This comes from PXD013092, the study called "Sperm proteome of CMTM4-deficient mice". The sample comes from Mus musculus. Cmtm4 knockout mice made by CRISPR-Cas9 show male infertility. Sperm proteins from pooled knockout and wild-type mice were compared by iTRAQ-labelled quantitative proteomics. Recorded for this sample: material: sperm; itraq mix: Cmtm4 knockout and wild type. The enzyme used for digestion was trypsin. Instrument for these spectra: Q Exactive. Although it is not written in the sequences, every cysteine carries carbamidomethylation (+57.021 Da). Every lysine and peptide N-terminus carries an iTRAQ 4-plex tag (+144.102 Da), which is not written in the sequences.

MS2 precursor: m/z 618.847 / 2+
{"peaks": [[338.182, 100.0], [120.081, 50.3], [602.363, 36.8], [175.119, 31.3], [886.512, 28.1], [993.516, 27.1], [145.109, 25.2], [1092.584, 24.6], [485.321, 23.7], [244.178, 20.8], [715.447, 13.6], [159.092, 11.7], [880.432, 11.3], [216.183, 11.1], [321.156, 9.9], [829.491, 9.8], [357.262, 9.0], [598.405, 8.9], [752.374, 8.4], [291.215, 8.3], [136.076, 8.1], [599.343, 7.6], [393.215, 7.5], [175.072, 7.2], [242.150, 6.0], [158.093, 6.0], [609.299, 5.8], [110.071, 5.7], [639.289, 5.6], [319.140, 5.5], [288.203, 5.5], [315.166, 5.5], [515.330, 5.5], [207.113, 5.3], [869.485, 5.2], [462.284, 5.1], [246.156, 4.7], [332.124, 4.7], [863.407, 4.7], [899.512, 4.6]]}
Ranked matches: {"VIQLWDYR": "99%"}
Modified residues: only the fixed ones; Chemical formula: C56[13C]3H89N14[15N]O14; Theoretical neutral mass: 1235.6784 Da; Matched intensity: 57%; Source protein: Coatomer subunit alpha (Copa, Q8CIE6); Residues: 32-39; Neutral mass: 1235.679 Da; Termini: one end was not made by the enzyme
Ion assignments: 175.119 (y1), 338.182 (y2), 639.289 (y4), 752.374 (y5), 880.432 (y6), 993.516 (y7), 244.178 (b1), 357.262 (b2), 485.321 (b3), 598.405 (b4), 899.512 (b6), 158.093 (y1-17), 321.156 (y2-17), 863.407 (y6-17), 216.183 (a1), 242.150 (int IQ), 136.076 (Imm-Y), 159.092 (Imm-W), 145.109 (whole tag)